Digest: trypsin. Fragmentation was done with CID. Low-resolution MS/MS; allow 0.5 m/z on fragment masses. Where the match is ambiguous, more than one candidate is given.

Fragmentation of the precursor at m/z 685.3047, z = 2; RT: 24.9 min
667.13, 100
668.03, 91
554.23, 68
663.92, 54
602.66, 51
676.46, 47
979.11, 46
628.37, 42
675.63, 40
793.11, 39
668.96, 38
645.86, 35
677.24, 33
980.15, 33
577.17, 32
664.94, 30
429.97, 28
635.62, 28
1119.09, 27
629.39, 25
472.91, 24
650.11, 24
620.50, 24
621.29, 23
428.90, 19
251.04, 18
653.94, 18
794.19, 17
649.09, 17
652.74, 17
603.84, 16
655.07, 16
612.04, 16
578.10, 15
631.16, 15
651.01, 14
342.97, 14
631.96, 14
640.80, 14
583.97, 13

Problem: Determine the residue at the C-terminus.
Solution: That is arginine (R).

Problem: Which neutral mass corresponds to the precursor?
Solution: The expression (m/z − 1.00728) × 2 evaluates to 1368.595 Da.

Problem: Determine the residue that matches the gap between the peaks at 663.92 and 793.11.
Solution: The step is 129.19; glutamate (E) has residue mass 129.04 and matches it.

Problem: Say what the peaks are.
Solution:
472.91: y4-NH3+
554.23: y9++
577.17: y5+ or b4+
612.04: y10++
663.92: y6+
664.94: y6+ 13C
676.46: p-H2O++
793.11: y7+
794.19: y7+ 13C
979.11: y8+
980.15: y8+ 13C

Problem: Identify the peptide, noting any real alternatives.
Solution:
  FDKWESSGEER, 99%

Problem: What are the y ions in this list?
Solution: y6, y7, y8, y9 and y10.